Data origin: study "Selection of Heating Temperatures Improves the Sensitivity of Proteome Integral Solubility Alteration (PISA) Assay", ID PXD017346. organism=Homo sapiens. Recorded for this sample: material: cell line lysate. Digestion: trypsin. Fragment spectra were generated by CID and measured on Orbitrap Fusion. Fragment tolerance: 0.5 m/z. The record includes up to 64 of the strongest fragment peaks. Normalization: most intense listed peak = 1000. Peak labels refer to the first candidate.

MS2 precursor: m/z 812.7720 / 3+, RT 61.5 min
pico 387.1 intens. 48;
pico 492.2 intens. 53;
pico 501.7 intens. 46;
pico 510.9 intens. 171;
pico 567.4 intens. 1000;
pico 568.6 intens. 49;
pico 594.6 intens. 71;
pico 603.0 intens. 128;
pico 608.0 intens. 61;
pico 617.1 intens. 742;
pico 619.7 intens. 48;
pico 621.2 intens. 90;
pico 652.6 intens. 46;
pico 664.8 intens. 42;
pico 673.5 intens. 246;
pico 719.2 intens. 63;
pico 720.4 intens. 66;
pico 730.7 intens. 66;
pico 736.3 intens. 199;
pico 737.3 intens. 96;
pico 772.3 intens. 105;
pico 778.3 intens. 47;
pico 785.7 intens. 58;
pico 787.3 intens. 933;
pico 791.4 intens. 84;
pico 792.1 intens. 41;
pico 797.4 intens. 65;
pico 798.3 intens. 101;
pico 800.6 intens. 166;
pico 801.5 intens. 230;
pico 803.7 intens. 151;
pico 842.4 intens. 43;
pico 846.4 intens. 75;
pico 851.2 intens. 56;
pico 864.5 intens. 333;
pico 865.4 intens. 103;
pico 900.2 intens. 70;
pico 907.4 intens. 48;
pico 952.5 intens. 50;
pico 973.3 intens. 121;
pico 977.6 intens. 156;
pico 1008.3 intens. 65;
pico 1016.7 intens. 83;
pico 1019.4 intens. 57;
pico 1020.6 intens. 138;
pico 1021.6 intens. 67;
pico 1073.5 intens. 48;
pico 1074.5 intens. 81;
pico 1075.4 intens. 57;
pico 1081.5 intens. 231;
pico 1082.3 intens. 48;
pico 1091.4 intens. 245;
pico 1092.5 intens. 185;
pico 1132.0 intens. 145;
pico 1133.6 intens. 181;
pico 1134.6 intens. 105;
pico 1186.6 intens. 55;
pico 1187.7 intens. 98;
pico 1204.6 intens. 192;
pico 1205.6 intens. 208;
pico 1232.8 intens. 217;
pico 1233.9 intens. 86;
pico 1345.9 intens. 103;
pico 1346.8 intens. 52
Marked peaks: y4 = 492.2 | y5 +E = 621.2 | y6 +D = 736.3 | y7 +Q = 864.5 | y8 +L = 977.6 | y9 +N = 1091.4 | y10 +L = 1204.6 | y10(2+) = 603.0 | y11(2+) +V = 652.6 | b4 = 720.4 | b5 +A = 791.4 | b7 +DN = 1020.6 | b7(2+) = 510.9 | b8 +L = 1133.6 | b8(2+) = 567.4 | b9 +V = 1232.8 | b9(2+) = 617.1 | b10 +L = 1345.9 | b10(2+) = 673.5 | b12(2+) +NL = 787.3 | b13(2+) +Q = 851.2 | b15(2+) +DE = 973.3 | b16(2+) +S = 1016.7 | b18(2+) +FT(-h2o) = 1132.0 | y6-NH3 = 719.2 | y7-H2O = 846.4 | y9-NH3 = 1074.5 | y10-H2O = 1186.6 | b9-H2O(2+) = 608.0 | y6 13C = 737.3 | y7 13C = 865.4 | b7 13C = 1021.6 | y9-NH3 13C = 1075.4 | y9 13C = 1092.5 | b8 13C = 1134.6 | b9 13C = 1233.9 | b10 13C = 1346.8
Interpretation: (tmt)-IYLTADNLVLNLQDESFT(-h2o)R (0.65) / (tmt)-IYLTADNLVLNLQDES(-h2o)FTR (0.20)
From protein: Prohibitin-2 (PHB2, Q99623)
Location: 271-289
Organism: Homo sapiens
Measured neutral mass: 2435.294 Da